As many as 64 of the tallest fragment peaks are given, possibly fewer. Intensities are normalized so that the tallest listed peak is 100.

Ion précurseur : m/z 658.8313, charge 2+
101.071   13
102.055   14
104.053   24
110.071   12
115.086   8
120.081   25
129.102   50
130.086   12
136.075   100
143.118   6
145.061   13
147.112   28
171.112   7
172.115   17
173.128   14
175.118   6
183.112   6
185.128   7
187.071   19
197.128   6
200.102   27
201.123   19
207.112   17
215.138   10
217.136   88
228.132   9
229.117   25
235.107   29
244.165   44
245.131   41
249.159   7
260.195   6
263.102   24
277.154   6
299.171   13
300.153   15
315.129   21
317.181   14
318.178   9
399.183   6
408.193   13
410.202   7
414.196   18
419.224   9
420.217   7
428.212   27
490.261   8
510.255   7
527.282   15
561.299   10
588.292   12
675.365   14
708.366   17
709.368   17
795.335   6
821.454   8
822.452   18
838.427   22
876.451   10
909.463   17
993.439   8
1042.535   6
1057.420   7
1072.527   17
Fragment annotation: 104.053 (Imm-M), 129.102 (y1-H2O), 130.086 (y1-NH3), 136.075 (Imm-Y), 147.112 (y1), 217.136 (a2), 244.165 (y2), 245.131 (b2), 408.193 (b3), 675.365 (y7), 838.427 (y8), 909.463 (y9), 1072.527 (y10)
Plausible peptides:
  MLYAYSSASVPK	0.99
Mods: none
Formula: C60H93N13O18S
Calculated mass: 1315.6482 Da
Precursor mass error: -0.1 ppm
Residues whose order the peaks leave open: M1-L2, S6-V10

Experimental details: The sample: organism: Homo sapiens; material: dental calculus (archaeological). The proteins underwent trypsin digestion. Mass spectrometer Q Exactive Plus, fragmentation HCD.